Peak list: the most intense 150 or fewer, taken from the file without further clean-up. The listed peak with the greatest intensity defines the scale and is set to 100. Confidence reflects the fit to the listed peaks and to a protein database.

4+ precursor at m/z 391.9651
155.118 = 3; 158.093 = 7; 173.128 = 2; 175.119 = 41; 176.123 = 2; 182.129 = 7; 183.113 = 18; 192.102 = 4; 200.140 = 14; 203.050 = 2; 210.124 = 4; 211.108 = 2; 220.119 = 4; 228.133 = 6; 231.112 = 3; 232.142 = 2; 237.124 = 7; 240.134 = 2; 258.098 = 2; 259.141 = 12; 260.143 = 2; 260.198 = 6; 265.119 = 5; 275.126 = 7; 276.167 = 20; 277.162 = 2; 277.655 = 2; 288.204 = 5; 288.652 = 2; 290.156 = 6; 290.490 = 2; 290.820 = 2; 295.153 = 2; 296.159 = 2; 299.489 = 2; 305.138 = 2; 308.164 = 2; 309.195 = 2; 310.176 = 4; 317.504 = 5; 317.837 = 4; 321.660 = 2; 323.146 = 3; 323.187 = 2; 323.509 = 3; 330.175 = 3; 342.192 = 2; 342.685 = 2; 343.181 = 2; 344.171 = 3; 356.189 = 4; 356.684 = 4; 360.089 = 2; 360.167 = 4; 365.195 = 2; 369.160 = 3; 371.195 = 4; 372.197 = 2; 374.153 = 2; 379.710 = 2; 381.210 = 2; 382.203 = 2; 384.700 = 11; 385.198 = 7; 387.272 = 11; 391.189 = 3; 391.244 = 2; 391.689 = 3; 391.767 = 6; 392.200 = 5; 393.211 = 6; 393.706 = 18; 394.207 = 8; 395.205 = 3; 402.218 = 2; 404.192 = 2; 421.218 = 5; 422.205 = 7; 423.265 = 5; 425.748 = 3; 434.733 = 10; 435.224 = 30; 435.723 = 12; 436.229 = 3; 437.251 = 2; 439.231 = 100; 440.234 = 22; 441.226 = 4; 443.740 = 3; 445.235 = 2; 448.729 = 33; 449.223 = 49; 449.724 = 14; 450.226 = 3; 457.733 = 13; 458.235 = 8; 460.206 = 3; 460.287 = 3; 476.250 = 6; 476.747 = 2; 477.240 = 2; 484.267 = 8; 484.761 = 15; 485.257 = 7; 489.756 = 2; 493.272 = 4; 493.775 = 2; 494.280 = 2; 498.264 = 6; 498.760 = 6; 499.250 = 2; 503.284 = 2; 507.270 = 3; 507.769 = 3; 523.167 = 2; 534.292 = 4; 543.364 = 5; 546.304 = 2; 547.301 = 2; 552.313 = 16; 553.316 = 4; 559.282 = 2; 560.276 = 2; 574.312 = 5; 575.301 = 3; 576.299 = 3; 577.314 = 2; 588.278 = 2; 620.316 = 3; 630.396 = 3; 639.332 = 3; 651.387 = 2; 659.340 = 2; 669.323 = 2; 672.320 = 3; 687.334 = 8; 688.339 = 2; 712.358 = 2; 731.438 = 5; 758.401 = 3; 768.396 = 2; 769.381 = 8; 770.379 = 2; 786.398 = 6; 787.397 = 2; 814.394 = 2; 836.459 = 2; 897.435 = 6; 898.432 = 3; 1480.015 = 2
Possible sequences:
#1 QVVQHHGQVIYTR [high, 99%]
Modified residues: none | Theoretical neutral mass: 1563.8270 Da | Error: +2.7 ppm | Backbone bonds with an ion: 8 of 12 | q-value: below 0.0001 | Source protein: 40S ribosomal protein S25 (RpS25, Q5UAL8) | Location: 98-110 | Order not fixed by the main ion series: Q1-V2, V3-H6
Interpreted peaks: 158.093 (y1-NH3), 175.119 (y1), 176.123 (y1 M+1), 200.140 (a2), 210.124 (b2-H2O), 211.108 (b2-NH3), 220.119 (y3(2+)), 228.133 (b2), 237.124 (internal YT-CO), 259.141 (y2-NH3), 260.143 (y2-NH3 M+1), 265.119 (internal YT), 275.126 (internal HH), 276.167 (y2), 309.195 (b3-H2O), 310.176 (b3-NH3), 323.146 (internal HGQ), 356.189 (b6-H2O(2+)), 356.684 (b6-NH3(2+)), 365.195 (b6(2+)), 384.700 (b7-H2O(2+)), 385.198 (b7-H2O(2+) M+1), 393.706 (b7(2+)), 394.207 (b7(2+) M+1), 421.218 (y3-H2O), 422.205 (y3-NH3), 437.251 (b4-H2O), 439.231 (y3), 440.234 (y3 M+1), 448.729 (b8-H2O(2+)), 449.223 (b8-NH3(2+)), 449.724 (b8-NH3(2+) M+1), 450.226 (b8-NH3(2+) M+2), 457.733 (b8(2+)), 458.235 (b8(2+) M+1), 460.206 (internal QHHG), 498.264 (b9-H2O(2+)), 507.270 (b9(2+)), 507.769 (b9(2+) M+1), 552.313 (y4), 553.316 (y4 M+1), 574.312 (b5-H2O), 575.301 (b5-NH3), 651.387 (y5), 712.358 (b6-NH3), 768.396 (b7-H2O), 769.381 (b7-NH3), 770.379 (b7-NH3 M+1), 786.398 (b7), 787.397 (b7 M+1), 836.459 (y7), 897.435 (b8-NH3), 898.432 (b8-NH3 M+1)

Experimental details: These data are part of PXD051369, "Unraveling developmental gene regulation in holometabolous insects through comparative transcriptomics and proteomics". Sample origin: Bombyx mori. Conditions of this sample: material: whole animal; time: pupa, day 3 post-pupation; stage: pupa. Digestion was done with trypsin. MS instrument: Orbitrap Exploris 480 | fragmentation: HCD.